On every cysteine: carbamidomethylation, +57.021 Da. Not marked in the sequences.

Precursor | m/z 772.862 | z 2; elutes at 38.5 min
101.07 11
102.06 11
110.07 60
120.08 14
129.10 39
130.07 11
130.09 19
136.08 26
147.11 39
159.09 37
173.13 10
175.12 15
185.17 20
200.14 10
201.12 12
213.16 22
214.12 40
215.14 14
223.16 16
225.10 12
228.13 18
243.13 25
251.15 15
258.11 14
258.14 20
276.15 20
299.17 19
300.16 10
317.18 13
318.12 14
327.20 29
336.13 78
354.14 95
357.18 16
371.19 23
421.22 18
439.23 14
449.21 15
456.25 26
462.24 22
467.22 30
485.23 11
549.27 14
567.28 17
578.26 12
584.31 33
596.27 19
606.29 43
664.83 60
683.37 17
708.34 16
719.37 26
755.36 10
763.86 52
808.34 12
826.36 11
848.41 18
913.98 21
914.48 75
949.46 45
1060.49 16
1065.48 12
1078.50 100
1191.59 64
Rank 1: ESHIETEIGSWEK, probability 99%
Mods: none; Monoisotopic mass: 1543.7155 Da; Matched intensity: 65%; Source protein: Ribosome-binding protein 1-like (LOC116301044, A0A6P8IH09); Neutral mass: 1543.709 Da
Matched peaks:
147.11  y(1) +K
276.15  y(2) +E
462.24  y(3) +W
549.27  y(4) +S
606.29  y(5) +G
719.37  y(6) +I
848.41  y(7) +E
949.46  y(8) +T
1078.50  y(9) +E
1191.59  y(10) +I
664.83  y(11)²⁺ +H
708.34  y(12)²⁺ +S
354.14  b(3) +ESH
467.22  b(4) +I
596.27  b(5) +E
826.36  b(7) +TE
129.10  y(1)-H2O
130.09  y(1)-NH3
258.14  y(2)-H2O
1060.49  y(9)-H2O
336.13  b(3)-H2O
449.21  b(4)-H2O
578.26  b(5)-H2O
808.34  b(7)-H2O
1065.48  b(10)-H2O
102.06  a(1)
763.86  prec-H2O²⁺
215.14  int IE-CO
223.16  int HI-CO
225.10  int SH
243.13  int IE
251.15  int HI
300.16  int EIG
110.07  immonium H
159.09  immonium W

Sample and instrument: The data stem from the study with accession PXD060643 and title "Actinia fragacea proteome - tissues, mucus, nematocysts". The sample under study is from Actinia fragacea. Sample details: extract: SDT buffer protein extract, trypsin digest. Cleavage enzyme: trypsin. For these measurements the instrument was Q Exactive HF and fragmentation was done by HCD.